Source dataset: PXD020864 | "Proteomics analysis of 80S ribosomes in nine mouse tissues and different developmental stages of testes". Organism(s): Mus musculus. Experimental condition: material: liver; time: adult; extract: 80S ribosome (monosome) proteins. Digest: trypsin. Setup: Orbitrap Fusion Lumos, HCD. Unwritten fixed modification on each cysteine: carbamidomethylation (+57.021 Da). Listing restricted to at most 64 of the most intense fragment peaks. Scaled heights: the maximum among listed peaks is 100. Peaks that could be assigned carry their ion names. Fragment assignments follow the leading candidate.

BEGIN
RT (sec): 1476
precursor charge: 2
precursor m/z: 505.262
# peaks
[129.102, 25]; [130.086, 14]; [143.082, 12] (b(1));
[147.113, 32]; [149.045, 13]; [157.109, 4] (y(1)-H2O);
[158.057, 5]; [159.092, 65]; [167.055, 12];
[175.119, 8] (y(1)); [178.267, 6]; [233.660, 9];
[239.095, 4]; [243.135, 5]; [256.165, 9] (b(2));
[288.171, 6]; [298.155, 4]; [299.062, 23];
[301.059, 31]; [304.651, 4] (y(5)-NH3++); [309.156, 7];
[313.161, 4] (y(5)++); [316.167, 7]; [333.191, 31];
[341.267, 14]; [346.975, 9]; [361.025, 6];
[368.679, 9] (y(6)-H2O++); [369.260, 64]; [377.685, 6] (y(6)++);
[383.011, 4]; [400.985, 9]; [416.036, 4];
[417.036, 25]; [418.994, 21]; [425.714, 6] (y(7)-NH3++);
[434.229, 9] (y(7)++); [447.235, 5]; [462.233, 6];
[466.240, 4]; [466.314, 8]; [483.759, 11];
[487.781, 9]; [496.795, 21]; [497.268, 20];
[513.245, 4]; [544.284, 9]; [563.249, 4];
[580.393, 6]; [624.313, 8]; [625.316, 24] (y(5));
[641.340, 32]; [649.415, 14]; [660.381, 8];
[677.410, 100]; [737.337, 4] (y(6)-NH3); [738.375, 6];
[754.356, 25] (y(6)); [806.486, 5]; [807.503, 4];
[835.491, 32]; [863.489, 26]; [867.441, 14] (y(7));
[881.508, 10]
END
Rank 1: (+43.01)-VLEQGQHR
How sure: high
PTMs: carbamylation on the N-terminus; Molecular formula: C41H68N16O14; Cleavages seen: 4 of 7; Species: Mus musculus; Observed mass: 1008.509 Da; Order taken from the database: Q4-H7